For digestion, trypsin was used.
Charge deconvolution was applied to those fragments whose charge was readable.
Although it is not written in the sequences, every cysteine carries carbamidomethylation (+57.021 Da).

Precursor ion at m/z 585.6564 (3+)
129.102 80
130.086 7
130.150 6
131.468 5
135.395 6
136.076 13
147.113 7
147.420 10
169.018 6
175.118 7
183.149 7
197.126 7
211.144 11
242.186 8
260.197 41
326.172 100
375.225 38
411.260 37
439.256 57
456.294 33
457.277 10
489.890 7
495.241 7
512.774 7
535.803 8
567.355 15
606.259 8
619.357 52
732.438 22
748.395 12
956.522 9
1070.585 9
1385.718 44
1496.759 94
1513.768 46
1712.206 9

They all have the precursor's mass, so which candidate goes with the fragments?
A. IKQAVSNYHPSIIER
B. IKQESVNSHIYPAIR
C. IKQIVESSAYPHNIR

Answer: B

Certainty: 99%
Marked peaks: y1 (175.12); y4 (456.29); y5 (619.36); y6 (732.44); y8 (956.52); y9 (1070.59); y12 (1385.72); y13 (1513.77); b2 (242.19); y13-NH3 (1496.76); y13-H2O^2+ (748.40); imm. Y (136.08)